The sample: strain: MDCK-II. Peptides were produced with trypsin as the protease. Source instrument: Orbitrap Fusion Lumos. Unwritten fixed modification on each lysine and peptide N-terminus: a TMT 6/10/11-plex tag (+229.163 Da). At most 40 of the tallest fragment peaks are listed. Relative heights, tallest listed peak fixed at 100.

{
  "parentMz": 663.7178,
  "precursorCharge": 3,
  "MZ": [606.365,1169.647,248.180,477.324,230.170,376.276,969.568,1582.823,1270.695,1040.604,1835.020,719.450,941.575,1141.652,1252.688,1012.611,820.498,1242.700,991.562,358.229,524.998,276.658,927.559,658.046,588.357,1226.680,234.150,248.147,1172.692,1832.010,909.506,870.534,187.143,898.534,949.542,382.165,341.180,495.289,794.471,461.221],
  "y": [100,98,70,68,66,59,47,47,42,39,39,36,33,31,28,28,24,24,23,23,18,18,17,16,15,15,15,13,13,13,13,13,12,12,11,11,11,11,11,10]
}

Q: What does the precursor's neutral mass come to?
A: Using (m/z − 1.00728) × 3, the mass is 1988.132 Da.

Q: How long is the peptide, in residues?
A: It contains 15 residues.

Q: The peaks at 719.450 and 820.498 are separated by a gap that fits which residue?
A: Here the gap is 101.048, a match for threonine (T) with its residue mass of 101.048.

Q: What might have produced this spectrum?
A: SRPLGASAAETIETK - 0.99

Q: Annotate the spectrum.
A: cleaved tag = 230.170; y1 = 376.276; y2 = 477.324; y3-H2O = 588.357; y3 = 606.365; precursor-NH3^3 = 658.046; y4 = 719.450; b6-NH3 = 794.471; y5 = 820.498; a7 = 870.534; b7 = 898.534; a8 = 941.575; y6 = 949.542; b8 = 969.568; a9 = 1012.611; b9 = 1040.604; a10 = 1141.652; b10 = 1169.647; a11 = 1242.700; b11-H2O = 1252.688; b11 = 1270.695

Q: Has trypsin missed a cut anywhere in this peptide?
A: No missed cleavages.